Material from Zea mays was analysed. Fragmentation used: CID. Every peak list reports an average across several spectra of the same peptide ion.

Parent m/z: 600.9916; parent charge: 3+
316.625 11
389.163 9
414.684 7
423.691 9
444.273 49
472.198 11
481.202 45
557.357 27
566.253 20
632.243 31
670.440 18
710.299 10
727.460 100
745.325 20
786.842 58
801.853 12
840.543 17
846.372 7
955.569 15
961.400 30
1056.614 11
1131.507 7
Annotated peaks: 444.273 = y4+ | 557.357 = y5+ | 670.440 = y6+ | 727.460 = y7+ | 840.543 = y8+ | 955.569 = y9+ | 1056.614 = y10+ | 389.163 = b3+ | 632.243 = b5+ | 316.625 = b5++ | 745.325 = b6+ | 846.372 = b7+ | 423.691 = b7++ | 961.400 = b8+ | 481.202 = b8++ | 1131.507 = b10+ | 566.253 = b10++ | 414.684 = b7-H2O++ | 472.198 = b8-H2O++
Peptide call: NHHNELTDLGIIPSLK
Estimated probability: 0.99
Modifications: none
Elemental formula: C79H129N23O25
Explained intensity: 85%
Residues whose order the peaks leave open: N1-H3, N4-E5, P13-K16